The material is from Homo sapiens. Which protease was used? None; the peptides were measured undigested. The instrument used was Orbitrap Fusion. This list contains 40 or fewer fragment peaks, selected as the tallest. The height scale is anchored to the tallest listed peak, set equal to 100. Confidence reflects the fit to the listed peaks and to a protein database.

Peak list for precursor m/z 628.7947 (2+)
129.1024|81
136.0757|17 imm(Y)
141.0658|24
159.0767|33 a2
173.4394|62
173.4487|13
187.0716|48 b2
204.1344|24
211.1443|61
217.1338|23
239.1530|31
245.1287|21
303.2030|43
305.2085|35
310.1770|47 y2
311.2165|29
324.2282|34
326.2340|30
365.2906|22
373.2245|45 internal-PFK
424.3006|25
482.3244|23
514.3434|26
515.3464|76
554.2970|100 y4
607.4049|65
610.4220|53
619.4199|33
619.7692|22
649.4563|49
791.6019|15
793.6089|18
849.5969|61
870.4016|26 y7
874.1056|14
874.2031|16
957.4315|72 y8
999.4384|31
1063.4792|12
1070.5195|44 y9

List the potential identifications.
* GELSNSDPFKY (99%)

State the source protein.
Ataxin-7-like protein 3 (ATXN7L3, Q14CW9), residues 175 to 185.

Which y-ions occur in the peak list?
y2, y4, y7, y8 and y9.

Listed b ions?
b2.

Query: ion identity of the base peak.
That's y4 at m/z 554.2970, in other words the last 4 residues (PFKY), charge 1+.